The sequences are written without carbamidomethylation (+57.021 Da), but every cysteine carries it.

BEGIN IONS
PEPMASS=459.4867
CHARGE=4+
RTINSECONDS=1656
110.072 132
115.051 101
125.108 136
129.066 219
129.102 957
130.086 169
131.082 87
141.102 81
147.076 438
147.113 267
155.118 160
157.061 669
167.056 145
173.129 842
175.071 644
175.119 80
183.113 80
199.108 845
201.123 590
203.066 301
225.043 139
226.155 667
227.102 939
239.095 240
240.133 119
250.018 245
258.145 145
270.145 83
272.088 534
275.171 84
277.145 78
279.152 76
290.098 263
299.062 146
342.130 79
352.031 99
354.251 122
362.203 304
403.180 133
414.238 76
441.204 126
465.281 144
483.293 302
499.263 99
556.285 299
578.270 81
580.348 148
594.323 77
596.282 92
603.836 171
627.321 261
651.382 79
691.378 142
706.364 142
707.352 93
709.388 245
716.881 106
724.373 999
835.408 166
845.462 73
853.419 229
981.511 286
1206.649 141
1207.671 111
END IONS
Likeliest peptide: LSSDPEPKKEPAGHSQK
Match probability: 99%
Modifications: none | Monoisotopic mass: 1833.9221 Da | Error: -2.4 ppm | Explained intensity: 54% | Cleavages seen: 12 of 16 | Taxon: Homo sapiens
Ions assigned:
110.072 → immonium H
129.102 → y1-H2O+
130.086 → y1-NH3+
147.113 → y1+
173.129 → a2+
183.113 → b2-H2O+
201.123 → b2+
258.145 → y2-NH3+
270.145 → b3-H2O+
272.088 → internal SSD-H2O
275.171 → y2+
290.098 → internal SSD
342.130 → internal DPE
354.251 → internal PKK
362.203 → y3+
403.180 → b4+
483.293 → internal EPKK
499.263 → y4+
556.285 → y5+
578.270 → internal PAGHSQ
580.348 → internal PEPKK
603.836 → y11++
627.321 → y6+
651.382 → internal PKKEPA
706.364 → y7-H2O+
707.352 → y7-NH3+
709.388 → internal PEPKKE
716.881 → y13++
724.373 → y7+
835.408 → y8-H2O+
853.419 → y8+
981.511 → y9+
1206.649 → y11+

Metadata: Sample species: Homo sapiens. Sample conditions: strain: HEK293T; material: cells; method: Q Exactive, data-dependent MS/MS. The protease here was trypsin. Fragmentation was carried out by HCD.